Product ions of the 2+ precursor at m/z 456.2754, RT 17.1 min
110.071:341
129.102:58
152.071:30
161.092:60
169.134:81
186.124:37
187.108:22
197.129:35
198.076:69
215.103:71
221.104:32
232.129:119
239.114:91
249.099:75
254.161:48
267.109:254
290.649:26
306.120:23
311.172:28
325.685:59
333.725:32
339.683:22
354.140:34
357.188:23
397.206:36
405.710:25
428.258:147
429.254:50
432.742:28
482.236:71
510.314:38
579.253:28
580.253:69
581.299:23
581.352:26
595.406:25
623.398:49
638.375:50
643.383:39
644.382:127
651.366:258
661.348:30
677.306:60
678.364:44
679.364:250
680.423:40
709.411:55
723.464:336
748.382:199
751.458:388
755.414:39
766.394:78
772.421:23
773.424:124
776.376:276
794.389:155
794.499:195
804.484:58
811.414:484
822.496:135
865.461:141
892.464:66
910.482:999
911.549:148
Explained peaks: 161.092 (y2+ +AA); 232.129 (y3+ +A); 623.398 (b6+); 680.423 (b7+ +G); 751.458 (b8+ +A); 822.496 (b9+ +A); 804.484 (b9-H2O+); 595.406 (a6+); 723.464 (a8+); 794.499 (a9+); 911.549 (precursor+)
Candidates, best first:
  KPRALGGAAA, probability 90%
Mods: none
Calculated mass: 910.5348 Da
Precursor error: +1.5 ppm
Explained intensity: 22%
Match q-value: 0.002
From protein: Progesterone receptor (PGR, P06401)
Residues whose order the peaks leave open: K1-G6

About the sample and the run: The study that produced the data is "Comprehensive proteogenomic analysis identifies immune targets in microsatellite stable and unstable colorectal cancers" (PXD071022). Organism(s): Homo sapiens. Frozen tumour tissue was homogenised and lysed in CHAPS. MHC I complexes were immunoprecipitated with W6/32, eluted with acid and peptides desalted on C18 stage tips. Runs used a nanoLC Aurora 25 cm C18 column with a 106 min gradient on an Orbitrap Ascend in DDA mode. Sample details: material: primary tumor tissue (large intestine); clinical group: mucinous adenocarcinoma; extract: HLA class I peptides (W6/32 immunoprecipitation). The peptides were measured without protease digestion. The instrument in this experiment was Orbitrap Ascend.